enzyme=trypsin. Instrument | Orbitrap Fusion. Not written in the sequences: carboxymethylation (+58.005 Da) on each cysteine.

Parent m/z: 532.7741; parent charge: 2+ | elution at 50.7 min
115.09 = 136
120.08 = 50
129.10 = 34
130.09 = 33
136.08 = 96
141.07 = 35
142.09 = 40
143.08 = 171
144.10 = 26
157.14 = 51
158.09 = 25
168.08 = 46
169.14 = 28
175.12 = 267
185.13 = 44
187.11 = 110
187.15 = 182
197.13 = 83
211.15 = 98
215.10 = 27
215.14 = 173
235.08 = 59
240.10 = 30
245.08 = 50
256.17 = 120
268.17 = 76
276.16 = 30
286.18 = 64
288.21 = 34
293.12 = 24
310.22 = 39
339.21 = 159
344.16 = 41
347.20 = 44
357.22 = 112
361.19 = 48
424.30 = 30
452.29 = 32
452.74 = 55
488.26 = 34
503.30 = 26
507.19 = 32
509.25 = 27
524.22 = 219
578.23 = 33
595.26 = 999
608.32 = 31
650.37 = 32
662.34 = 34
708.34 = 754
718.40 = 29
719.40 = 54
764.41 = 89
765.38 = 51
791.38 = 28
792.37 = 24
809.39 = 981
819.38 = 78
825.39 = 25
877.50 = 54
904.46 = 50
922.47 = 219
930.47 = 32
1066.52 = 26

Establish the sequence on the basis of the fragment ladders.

A precursor at m/z 532.7741 with charge 2+ means a neutral mass of 1063.534 Da.

With water plus a proton (19.018) as the starting point, the y ladder from the C-terminus reads:
y1 175.12: +156.10 = R
y 361.19: +186.07 = possibly W, or A + D, or E + G (order not shown)
y 524.22: +163.03 = M(+31.99)
y 595.26: +71.04 = A
y 708.34: +113.08 = L/I
y 809.39: +101.05 = T
y 922.47: +113.08 = L/I
Step from the last y ion to MH+: 142.07 = a gap consistent with A + A

Beginning at a proton (1.007), read the b ions from the N-terminus:
b2 143.08: +142.07 = a gap consistent with A + A
b3 256.17: +113.09 = L/I
b4 357.22: +101.05 = T

These steps get as far as <gap 142.07>LTLAM(diox)<gap 186.07>R, leaving the gaps open. I and L are not distinguished.

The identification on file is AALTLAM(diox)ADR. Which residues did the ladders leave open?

142.07 Da is AA, whose residues add up to 142.074.
186.07 Da is AD, whose residues add up to 186.064.
Whole peptide: calculated 1063.533 Da, measured 1063.534.

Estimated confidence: 0.90
Annotated peaks:
y1	175.12
y3	361.19
y4	524.22
y5	595.26
y6	708.34
y7	809.39
y8	922.47
b2	143.08
b3	256.17
b4	357.22
y1-NH3	158.09
y3-NH3	344.16
y4-NH3	507.19
y5-NH3	578.23
y7-H2O	791.38
y7-NH3	792.37
y8-H2O	904.46
y8-H2O++	452.74
y9-H2O++	488.26
b4-H2O	339.21
b5-H2O	452.29
a2	115.09
int(AL-CO)	157.14
int(AL)	185.13
int(LT-CO)	187.15
int(LT-H2O)	197.13
int(LT)	215.14
int(AM(diox))	235.08
int(ALT-H2O)	268.17
int(ALT)	286.18